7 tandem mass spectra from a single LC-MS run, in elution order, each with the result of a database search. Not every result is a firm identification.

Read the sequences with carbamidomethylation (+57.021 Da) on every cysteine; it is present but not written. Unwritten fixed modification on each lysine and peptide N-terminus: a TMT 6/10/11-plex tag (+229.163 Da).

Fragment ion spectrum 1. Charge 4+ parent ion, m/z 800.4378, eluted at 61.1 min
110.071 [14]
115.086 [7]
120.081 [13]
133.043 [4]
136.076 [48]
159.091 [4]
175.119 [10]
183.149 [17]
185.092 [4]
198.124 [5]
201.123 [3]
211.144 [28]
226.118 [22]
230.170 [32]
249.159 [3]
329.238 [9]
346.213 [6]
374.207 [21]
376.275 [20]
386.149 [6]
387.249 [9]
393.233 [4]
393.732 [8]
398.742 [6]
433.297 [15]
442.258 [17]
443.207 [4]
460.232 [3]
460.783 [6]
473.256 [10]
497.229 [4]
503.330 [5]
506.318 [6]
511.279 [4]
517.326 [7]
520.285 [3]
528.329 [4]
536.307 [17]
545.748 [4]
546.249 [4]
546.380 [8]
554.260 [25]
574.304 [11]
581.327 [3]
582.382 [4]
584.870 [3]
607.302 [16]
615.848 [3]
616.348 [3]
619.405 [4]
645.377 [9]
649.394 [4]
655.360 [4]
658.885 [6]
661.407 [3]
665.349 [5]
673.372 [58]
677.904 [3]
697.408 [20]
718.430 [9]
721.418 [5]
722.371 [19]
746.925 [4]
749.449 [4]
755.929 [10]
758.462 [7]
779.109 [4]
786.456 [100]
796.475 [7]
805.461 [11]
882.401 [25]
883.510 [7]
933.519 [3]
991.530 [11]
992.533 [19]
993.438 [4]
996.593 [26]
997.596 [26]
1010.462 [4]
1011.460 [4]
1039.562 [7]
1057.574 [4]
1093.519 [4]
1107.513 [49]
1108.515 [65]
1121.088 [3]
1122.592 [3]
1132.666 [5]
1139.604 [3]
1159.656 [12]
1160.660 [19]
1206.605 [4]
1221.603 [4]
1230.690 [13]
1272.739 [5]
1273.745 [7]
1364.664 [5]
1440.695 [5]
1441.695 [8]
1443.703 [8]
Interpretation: VPGVDVSSSLGAGSVEVQAPSLQSGDIGK (very likely, 90%)
Assignments: 230.170 -> cleaved tag; 376.275 -> y1; 697.408 -> b5; 433.297 -> y2; 1230.690 -> y10; 805.461 -> y6; 755.929 -> y13-H2O^2+; 329.238 -> b1; 718.430 -> y5; 546.380 -> y3; 883.510 -> b7; 796.475 -> b6; 1039.562 -> b9-H2O; 582.382 -> b4; 1057.574 -> b9; 661.407 -> y4; 933.519 -> y7; 616.348 -> y10^2+ 13C; 615.848 -> y10^2+

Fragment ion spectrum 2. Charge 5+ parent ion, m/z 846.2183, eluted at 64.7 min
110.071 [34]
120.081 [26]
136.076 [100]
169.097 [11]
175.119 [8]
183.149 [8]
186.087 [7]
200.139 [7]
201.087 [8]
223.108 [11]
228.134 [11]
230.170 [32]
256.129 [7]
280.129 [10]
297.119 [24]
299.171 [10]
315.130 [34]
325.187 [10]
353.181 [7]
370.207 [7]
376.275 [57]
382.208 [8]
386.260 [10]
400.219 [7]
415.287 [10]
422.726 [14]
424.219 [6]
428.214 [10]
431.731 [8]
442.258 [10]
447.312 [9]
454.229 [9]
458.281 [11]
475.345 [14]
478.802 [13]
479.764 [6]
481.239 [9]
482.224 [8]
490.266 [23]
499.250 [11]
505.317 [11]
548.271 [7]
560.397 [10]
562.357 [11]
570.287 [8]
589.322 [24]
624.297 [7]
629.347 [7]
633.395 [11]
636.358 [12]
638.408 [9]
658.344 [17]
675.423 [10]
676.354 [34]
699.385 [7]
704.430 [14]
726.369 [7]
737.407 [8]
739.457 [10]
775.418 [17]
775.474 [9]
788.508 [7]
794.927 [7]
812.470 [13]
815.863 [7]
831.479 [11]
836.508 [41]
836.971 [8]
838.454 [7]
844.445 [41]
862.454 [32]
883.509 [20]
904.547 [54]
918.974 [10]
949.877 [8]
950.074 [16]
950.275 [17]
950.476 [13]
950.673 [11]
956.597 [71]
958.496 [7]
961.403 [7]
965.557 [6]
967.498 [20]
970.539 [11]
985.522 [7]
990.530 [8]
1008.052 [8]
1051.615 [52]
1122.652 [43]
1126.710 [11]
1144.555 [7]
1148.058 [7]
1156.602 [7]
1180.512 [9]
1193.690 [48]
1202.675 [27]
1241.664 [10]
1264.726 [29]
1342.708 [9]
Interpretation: EVMSVSYASTNLEWLHGCPPPYHTFEEPTYVK (near certain, 99%)
Assignments: 136.076 -> imm Y; 376.275 -> y1; 836.508 -> y5; 844.445 -> b6-H2O; 676.354 -> b4; 110.071 -> imm H; 230.170 -> cleaved tag; 862.454 -> b6; 120.081 -> imm F; 589.322 -> b3; 967.498 -> y14^2+; 775.418 -> b5; 658.344 -> b4-H2O; 475.345 -> y2; 458.281 -> b2; 1241.664 -> y8; 918.974 -> y13^2+; 739.457 -> y4; 638.408 -> y3; 1342.708 -> y9; 1144.555 -> y17^2+; 958.496 -> y14-H2O^2+; 965.557 -> y6
Probable second peptide in the scan: GVPESLASGEGAGAGLPALDLAK, 3+, precursor 846.81. Ions: 386.260 -> b2; 447.312 -> y2; 560.397 -> y3; 675.423 -> y4; 699.385 -> b5; 788.508 -> y5; 812.470 -> b6; 883.509 -> b7; 956.597 -> y7; 970.539 -> b8; 1126.710 -> y9; 1156.602 -> b10

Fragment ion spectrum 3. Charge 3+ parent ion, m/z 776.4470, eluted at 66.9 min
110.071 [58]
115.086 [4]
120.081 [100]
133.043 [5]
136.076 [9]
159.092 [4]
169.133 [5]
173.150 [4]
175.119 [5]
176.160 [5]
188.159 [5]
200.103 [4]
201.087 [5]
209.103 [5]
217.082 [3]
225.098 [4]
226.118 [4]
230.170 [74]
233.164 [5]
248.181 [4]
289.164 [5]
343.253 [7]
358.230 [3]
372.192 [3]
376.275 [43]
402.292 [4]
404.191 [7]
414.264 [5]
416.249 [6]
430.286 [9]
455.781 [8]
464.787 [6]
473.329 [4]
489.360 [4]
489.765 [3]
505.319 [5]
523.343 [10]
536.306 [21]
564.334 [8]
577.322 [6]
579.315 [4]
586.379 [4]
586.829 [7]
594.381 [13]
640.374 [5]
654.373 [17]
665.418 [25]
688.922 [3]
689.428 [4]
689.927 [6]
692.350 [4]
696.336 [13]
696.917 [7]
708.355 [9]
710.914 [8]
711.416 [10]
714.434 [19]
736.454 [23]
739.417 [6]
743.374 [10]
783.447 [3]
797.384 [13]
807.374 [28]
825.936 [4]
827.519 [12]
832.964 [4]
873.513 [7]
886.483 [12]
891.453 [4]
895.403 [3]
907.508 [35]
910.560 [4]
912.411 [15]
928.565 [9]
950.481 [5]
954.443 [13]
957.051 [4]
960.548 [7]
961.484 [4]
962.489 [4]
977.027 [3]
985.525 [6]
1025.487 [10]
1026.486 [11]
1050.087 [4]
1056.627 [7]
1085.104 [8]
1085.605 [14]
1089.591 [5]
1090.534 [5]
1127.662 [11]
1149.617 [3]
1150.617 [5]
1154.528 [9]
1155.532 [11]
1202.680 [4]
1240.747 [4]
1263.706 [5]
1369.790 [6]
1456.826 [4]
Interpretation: WYEIEKIPASFEK (near certain, 99%)
Assignments: 120.081 -> imm F; 230.170 -> cleaved tag; 376.275 -> y1; 907.508 -> y6; 654.373 -> b6^2+; 711.416 -> b7^2+ 13C; 136.076 -> imm Y; 708.355 -> b3; 710.914 -> b7^2+; 416.249 -> b1; 689.927 -> y8^2+ 13C; 739.417 -> y4; 505.319 -> y2; 950.481 -> b5; 689.428 -> y8^2+; 159.092 -> imm W; 579.315 -> b2
Probable second peptide in the scan: TVM(ox)DDFAQFLDTCCK, 3+, precursor 775.70. Ions: 430.286 -> b2; 536.306 -> y2; 577.322 -> b3; 692.350 -> b4; 696.336 -> y3; 797.384 -> y4; 807.374 -> b5; 912.411 -> y5; 954.443 -> b6

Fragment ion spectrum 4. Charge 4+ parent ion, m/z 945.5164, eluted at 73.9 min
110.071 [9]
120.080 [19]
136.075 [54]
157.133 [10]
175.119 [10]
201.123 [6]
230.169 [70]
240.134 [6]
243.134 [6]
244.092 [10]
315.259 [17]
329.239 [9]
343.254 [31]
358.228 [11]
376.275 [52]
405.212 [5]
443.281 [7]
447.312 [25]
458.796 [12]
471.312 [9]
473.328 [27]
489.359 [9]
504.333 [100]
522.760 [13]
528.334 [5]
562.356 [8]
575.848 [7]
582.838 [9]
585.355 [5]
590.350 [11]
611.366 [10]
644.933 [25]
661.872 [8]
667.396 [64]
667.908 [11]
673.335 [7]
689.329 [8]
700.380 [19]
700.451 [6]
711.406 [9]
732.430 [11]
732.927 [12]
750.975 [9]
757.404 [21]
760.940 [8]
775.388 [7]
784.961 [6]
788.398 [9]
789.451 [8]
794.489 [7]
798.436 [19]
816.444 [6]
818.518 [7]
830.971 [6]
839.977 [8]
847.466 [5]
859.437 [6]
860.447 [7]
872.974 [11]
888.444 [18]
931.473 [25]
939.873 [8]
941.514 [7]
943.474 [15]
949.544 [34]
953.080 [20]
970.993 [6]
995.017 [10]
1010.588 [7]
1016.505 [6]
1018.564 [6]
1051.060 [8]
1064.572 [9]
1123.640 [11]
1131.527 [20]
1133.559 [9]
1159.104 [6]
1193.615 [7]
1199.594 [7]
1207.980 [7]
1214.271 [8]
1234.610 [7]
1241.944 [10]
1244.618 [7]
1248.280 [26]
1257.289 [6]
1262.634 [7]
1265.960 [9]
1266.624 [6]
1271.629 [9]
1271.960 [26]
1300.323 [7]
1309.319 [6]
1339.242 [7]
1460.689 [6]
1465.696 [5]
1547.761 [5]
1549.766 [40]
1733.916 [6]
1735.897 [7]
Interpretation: LTKDFSALESQLQDTQELLQEENRQK (very likely, 90%)
Assignments: 504.333 -> y2; 230.169 -> cleaved tag; 376.275 -> y1; 343.254 -> b1; 120.080 -> imm F; 315.259 -> a1; 458.796 -> b4^2+; 732.927 -> b9^2+ 13C; 732.430 -> b9^2+; 667.908 -> b8^2+; 872.974 -> y12^2+; 611.366 -> b7^2+; 839.977 -> b11^2+; 1051.060 -> y15^2+; 575.848 -> b6^2+; 830.971 -> b11-H2O^2+

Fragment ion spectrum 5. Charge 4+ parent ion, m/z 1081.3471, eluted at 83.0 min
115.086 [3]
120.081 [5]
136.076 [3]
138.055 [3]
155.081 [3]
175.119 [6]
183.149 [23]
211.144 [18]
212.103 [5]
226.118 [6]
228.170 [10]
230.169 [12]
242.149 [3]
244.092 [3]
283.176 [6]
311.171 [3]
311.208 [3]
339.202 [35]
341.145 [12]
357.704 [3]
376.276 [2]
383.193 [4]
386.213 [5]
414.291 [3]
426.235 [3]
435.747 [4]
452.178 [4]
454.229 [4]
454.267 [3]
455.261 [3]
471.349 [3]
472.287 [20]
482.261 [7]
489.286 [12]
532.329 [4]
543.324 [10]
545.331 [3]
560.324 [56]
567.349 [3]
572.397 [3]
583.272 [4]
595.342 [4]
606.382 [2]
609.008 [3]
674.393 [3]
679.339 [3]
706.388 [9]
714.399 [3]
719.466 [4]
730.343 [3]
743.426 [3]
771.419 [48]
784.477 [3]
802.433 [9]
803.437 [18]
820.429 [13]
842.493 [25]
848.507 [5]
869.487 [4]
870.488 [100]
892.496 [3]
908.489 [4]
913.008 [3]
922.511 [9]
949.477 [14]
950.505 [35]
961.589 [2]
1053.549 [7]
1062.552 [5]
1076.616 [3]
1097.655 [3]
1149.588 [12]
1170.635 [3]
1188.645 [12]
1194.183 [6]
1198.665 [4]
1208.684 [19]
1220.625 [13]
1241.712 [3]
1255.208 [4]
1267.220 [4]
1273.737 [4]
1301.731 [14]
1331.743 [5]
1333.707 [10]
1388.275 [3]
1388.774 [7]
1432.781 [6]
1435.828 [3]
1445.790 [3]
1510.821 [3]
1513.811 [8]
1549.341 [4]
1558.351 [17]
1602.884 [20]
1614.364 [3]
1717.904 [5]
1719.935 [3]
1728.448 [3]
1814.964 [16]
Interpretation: TSAAPGGVPLQPQDLEFTKLPNGLVIASLENYAPLSR (near certain, 99%)
Assignments: 870.488 -> b8; 560.324 -> b4; 771.419 -> b7; 339.202 -> internal PLQ; 842.493 -> a8; 183.149 -> internal PL-CO; 472.287 -> y4; 1602.884 -> y15; 1208.684 -> b11; 211.144 -> internal PL; 949.477 -> y8; 820.429 -> y7; 1220.625 -> y11; 230.169 -> cleaved tag; 1149.588 -> y10; 489.286 -> b3; 341.145 -> internal PQD; 543.324 -> y5; 1333.707 -> y12; 706.388 -> y6; 226.118 -> internal QP; 175.119 -> y1; 1432.781 -> y13; 120.081 -> imm F; 1062.552 -> y9; 212.103 -> internal PN; 719.466 -> internal FTKL; 1255.208 -> b20^2+; 1198.665 -> b19^2+; 583.272 -> internal PQDLE; 532.329 -> a4; 1549.341 -> y26-NH3^2+; 454.229 -> internal PQDL; 572.397 -> internal TKL; 455.261 -> y4-NH3; 730.343 -> internal PQDLEF; 311.171 -> internal PGGV; 714.399 -> b6; 242.149 -> internal LQ; 244.092 -> internal QD; 136.076 -> imm Y; 743.426 -> a7; 679.339 -> internal PLQPQD; 155.081 -> internal PG; 471.349 -> internal KL; 606.382 -> internal FTK

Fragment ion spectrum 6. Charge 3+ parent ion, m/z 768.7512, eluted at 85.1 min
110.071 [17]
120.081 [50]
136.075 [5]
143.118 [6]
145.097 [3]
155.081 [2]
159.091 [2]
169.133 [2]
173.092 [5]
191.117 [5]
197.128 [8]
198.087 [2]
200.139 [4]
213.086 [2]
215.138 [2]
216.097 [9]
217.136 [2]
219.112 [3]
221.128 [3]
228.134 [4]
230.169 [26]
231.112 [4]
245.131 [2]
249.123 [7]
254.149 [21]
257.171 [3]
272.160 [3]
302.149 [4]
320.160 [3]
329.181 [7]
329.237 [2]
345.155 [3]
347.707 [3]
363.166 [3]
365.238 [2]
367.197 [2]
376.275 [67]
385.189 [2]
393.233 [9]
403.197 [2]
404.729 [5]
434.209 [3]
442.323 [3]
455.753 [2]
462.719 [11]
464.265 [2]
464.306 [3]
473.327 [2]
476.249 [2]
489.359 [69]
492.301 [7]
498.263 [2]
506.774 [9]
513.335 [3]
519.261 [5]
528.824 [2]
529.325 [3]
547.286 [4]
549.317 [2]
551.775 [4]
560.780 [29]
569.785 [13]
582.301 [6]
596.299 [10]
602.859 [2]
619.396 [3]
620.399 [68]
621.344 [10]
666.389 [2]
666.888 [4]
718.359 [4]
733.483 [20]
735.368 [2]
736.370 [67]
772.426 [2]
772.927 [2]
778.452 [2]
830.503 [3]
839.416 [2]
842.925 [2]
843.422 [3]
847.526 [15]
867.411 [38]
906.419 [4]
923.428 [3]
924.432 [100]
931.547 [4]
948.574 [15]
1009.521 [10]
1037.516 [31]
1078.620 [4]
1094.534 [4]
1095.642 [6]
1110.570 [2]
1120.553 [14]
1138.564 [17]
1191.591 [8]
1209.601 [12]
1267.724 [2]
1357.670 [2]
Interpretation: YVEDMGLTAFTNLMIK (near certain, 99%)
Assignments: 924.432 -> b6; 489.359 -> y2; 620.399 -> y3; 736.370 -> b4; 376.275 -> y1; 120.081 -> imm F; 867.411 -> b5; 1037.516 -> b7; 230.169 -> cleaved tag; 254.149 -> internal GLT-H2O; 733.483 -> y4; 1138.564 -> b8; 948.574 -> y6; 847.526 -> y5; 1120.553 -> b8-H2O; 1209.601 -> b9; 1009.521 -> a7; 621.344 -> b3; 393.233 -> b1; 216.097 -> internal TN; 1191.591 -> b9-H2O; 197.128 -> internal LT-H2O; 492.301 -> b2; 329.181 -> internal TNL; 249.123 -> internal FT; 1095.642 -> y7; 136.075 -> imm Y; 173.092 -> internal TA; 191.117 -> internal AF-CO; 906.419 -> b6-H2O; 302.149 -> internal TAF-H2O; 231.112 -> internal FT-H2O; 931.547 -> y6-NH3; 200.139 -> internal NL-CO; 1078.620 -> y7-NH3; 228.134 -> internal NL; 718.359 -> b4-H2O; 363.166 -> internal FTN; 145.097 -> internal TA-CO; 219.112 -> internal AF; 830.503 -> y5-NH3; 221.128 -> internal FT-CO; 345.155 -> internal FTN-H2O; 272.160 -> internal GLT; 320.160 -> internal TAF; 464.306 -> a2; 215.138 -> internal LT; 476.249 -> internal FTNL; 839.416 -> a5; 365.238 -> a1; 155.081 -> internal TA-H2O; 217.136 -> internal LM-CO; 245.131 -> internal LM; 1110.570 -> a8; 198.087 -> internal TN-H2O; 1267.724 -> y9

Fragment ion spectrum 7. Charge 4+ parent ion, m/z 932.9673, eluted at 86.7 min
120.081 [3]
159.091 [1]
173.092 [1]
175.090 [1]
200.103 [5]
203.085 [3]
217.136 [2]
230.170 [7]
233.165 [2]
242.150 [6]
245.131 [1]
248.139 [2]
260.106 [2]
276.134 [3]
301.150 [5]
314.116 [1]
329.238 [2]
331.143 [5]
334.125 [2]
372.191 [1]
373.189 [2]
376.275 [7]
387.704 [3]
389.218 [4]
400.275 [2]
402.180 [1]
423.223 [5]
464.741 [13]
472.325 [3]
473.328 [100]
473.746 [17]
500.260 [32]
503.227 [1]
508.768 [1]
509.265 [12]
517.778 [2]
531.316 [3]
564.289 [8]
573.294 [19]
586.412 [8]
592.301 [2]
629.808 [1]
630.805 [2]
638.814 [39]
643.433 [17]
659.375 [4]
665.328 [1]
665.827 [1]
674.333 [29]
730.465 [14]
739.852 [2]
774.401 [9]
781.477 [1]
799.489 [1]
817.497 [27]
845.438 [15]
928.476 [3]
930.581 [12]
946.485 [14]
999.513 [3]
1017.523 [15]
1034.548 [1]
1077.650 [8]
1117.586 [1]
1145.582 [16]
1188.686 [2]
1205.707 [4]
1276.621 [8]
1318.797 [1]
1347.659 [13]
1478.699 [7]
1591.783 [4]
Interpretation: FFETCDLDNDKYIALEEWAGCFGIK (toss-up, 60%)
Assignments: 230.170 -> cleaved tag; 376.275 -> y1; 1591.783 -> y12-H2O; 928.476 -> precursor-H2O^4+; 472.325 -> y2-NH3; 120.081 -> imm F; 159.091 -> imm W
Probable second peptide in the scan: VAMQDATAQMAMLQFISSGLPK, 3+, precursor 932.83. Ions: 400.275 -> b2; 473.328 -> y2; 531.316 -> b3; 586.412 -> y3; 643.433 -> y4; 659.375 -> b4; 730.465 -> y5; 774.401 -> b5; 817.497 -> y6; 845.438 -> b6; 930.581 -> y7; 946.485 -> b7; 1017.523 -> b8; 1077.650 -> y8; 1145.582 -> b9; 1205.707 -> y9; 1276.621 -> b10; 1318.797 -> y10; 1347.659 -> b11; 1478.699 -> b12

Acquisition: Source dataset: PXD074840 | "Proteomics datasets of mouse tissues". Origin (species): Mus musculus. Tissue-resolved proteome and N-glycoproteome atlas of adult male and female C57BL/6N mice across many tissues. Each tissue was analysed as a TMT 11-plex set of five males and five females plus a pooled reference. Sample conditions: strain: C57BL/6N; sex: male and female mixed in TMT set. Proteolysis: trypsin. Acquisition details: instrument Orbitrap Exploris 240, fragmentation HCD.